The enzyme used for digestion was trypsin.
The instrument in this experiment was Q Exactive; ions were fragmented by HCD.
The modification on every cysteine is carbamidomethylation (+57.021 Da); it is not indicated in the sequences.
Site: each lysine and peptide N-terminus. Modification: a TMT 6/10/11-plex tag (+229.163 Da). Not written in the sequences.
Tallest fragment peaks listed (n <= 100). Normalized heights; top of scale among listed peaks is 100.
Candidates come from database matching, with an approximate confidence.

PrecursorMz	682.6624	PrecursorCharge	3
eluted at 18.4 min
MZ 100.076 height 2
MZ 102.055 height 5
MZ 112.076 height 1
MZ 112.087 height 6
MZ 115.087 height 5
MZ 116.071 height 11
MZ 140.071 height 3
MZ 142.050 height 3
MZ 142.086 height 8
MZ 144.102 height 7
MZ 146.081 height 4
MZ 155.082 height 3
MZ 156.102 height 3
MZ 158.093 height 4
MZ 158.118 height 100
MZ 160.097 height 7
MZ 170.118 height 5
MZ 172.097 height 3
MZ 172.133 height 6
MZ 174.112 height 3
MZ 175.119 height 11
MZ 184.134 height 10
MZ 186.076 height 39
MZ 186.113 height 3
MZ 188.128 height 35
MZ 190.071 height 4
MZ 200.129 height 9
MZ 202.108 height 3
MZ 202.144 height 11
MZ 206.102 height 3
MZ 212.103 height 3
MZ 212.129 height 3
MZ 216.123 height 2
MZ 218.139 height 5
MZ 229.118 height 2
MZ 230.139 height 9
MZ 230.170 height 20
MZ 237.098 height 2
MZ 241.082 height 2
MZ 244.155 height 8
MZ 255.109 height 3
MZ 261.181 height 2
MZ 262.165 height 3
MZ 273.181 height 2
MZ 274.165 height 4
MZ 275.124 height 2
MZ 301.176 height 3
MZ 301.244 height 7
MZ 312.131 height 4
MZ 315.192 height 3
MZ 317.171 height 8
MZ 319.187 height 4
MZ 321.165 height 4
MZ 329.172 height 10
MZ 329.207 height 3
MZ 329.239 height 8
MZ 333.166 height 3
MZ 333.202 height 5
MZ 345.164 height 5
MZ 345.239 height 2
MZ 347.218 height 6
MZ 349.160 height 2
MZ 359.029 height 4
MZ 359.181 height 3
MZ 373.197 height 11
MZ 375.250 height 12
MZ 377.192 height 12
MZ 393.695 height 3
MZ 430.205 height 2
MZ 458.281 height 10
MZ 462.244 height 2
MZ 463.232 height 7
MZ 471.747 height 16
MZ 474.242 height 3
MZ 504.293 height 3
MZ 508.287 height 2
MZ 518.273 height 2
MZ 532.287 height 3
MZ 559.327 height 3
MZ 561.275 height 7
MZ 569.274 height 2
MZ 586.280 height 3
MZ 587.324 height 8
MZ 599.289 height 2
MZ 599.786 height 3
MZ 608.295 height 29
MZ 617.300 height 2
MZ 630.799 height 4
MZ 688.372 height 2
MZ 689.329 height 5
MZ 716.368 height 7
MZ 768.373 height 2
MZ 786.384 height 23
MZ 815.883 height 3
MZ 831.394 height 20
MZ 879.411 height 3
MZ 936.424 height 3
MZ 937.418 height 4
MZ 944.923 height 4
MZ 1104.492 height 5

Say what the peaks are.
175.12  y1 +R
474.24  y5
561.28  y6 +S
689.33  y8 +GA
786.38  y9 +P
393.70  y9(2+)
471.75  y10(2+) +R
608.30  y13(2+) +TGD
329.24  b1 +V
458.28  b2 +E
587.32  b3 +E
716.37  b4 +E
831.39  b5 +D
1104.49  b8 +TGD
630.80  b9(2+) +R
879.41  b16(2+)
936.42  b17(2+) +N
158.09  y1-17
768.37  y9-18
463.23  y10-17(2+)
599.29  y13-18(2+)
599.79  y13-17(2+)
301.24  a1
559.33  a3
688.37  a4
430.21  internal-TGDR
102.06  imm E
112.09  imm R-17
230.17  whole tag

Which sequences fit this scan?
VEEEDTGDRPGASGAGNR [very strong]